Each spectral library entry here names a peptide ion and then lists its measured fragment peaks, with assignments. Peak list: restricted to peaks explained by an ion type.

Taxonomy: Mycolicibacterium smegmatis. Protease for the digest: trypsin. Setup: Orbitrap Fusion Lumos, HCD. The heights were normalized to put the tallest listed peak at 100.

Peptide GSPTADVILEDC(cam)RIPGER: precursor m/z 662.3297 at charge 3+
pico 171.112 intens. 14 int(PT-CO)
pico 175.118 intens. 9 y1+
pico 181.097 intens. 7 y3++
pico 199.107 intens. 11 int(PT)
pico 385.171 intens. 16 int(PTAD)
pico 444.228 intens. 67 y7++
pico 458.234 intens. 9 y4+
pico 484.238 intens. 7 int(PTADV)
pico 501.741 intens. 15 y8++
pico 571.315 intens. 8 y5+
pico 614.310 intens. 91 y16+++
pico 622.804 intens. 19 y10++
pico 679.346 intens. 47 y11++
pico 728.880 intens. 44 y12++
pico 786.392 intens. 57 y13++
pico 821.911 intens. 100 y14++
pico 872.435 intens. 85 y15++
pico 920.960 intens. 29 y16++
pico 921.464 intens. 36 y16++ isotope
Conf.: confident

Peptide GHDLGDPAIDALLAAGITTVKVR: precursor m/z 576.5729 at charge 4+
pico 157.133 intens. 8 int(AI-CO)
pico 175.118 intens. 4 y1+
pico 185.127 intens. 9 int(AI)
pico 187.070 intens. 6 int(DA)
pico 195.087 intens. 4 b2+
pico 199.179 intens. 7 int(LL-CO)
pico 200.101 intens. 5 int(AAG)
pico 227.174 intens. 8 int(LL)
pico 229.117 intens. 10 int(DL)
pico 298.211 intens. 7 int(ALL)
pico 300.154 intens. 33 int(AID)
pico 310.113 intens. 12 b3+
pico 346.652 intens. 16 b7++
pico 382.171 intens. 18 b8++
pico 397.206 intens. 13 int(DPAI)
pico 413.237 intens. 14 int(IDAL)
pico 437.277 intens. 28 y8++
pico 438.712 intens. 15 b9++
pico 472.796 intens. 37 y9++
pico 508.314 intens. 57 y10++
pico 531.743 intens. 20 b11++
pico 564.856 intens. 54 y11++
pico 595.244 intens. 55 b6+
pico 602.396 intens. 19 y5+
pico 621.398 intens. 23 y12++
pico 656.916 intens. 16 y13++
pico 703.442 intens. 60 y6+
pico 714.429 intens. 33 y14++
pico 714.931 intens. 35 y14++ isotope
pico 763.333 intens. 100 b8+
pico 816.527 intens. 9 y7+
pico 873.548 intens. 50 y8+
pico 876.414 intens. 3 b9+
pico 944.585 intens. 45 y9+
pico 991.443 intens. 8 b10+
pico 1015.621 intens. 42 y10+
pico 1062.480 intens. 22 b11+
pico 1128.705 intens. 13 y11+
pico 1175.563 intens. 4 b12+
Conf.: confident